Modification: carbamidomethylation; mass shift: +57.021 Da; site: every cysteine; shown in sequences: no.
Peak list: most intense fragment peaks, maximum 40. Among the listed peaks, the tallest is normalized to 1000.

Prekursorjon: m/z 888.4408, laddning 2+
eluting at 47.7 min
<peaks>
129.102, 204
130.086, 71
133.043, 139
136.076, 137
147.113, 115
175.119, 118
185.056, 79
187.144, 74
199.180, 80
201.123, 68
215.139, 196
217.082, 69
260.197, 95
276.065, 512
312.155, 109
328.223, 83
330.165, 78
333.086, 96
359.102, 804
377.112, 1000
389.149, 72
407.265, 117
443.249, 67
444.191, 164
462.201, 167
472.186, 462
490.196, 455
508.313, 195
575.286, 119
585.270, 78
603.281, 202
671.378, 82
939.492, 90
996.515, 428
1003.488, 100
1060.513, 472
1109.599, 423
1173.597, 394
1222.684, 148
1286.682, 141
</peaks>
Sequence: CDTLIIGGGM[Oxidation]AYTFLK
Confidence in the match: 0.99
Mods: oxidation on M10
Chemical formula: C79H126N18O24S2
Calculated monoisotopic mass: 1774.8634 Da
Error: +2.1 ppm
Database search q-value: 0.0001
Source protein: Phosphoglycerate kinase (pgk, C7GDN2)
Position in protein: 222-237
Species: Roseburia intestinalis
Peak annotations: 377.112 (b3), 359.102 (b3-18), 276.065 (b2), 1060.513 (y10), 472.186 (b4-18), 490.196 (b4), 996.515 (y10-64), 1109.599 (y11-64), 1173.597 (y11), 129.102 (y1-18), 603.281 (b5), 215.139 (TL internal), 508.313 (y4), 462.201 (a4), 1222.684 (y12-64), 1286.682 (y12), 133.043 (a1), 136.076 (immonium Y), 575.286 (a5), 407.265 (y3), 147.113 (y1), 312.155 (DTL-18 internal), 1003.488 (y9), 260.197 (y2), 939.492 (y9-64), 328.223 (TLI internal), 671.378 (y5), 585.270 (b5-18), 330.165 (DTL internal), 187.144 (TL-28 internal), 130.086 (y1-17), 217.082 (DT internal), 443.249 (DTLI internal)

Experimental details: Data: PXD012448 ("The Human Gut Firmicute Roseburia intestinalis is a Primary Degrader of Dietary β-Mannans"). Sampled organism(s): Roseburia intestinalis L1-82. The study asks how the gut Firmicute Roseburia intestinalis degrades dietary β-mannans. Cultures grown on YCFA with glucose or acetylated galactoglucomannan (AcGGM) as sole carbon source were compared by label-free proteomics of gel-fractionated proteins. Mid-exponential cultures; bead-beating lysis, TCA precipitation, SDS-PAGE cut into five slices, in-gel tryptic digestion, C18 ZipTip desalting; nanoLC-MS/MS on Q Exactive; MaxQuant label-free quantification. Sample conditions: strain: L1-82; genome: PRJNA30005; medium: YCFA with 0.5% glucose; time: mid-exponential phase. Enzyme used for proteolysis: trypsin. The measurements used Q Exactive as the mass spectrometer and HCD for fragmentation.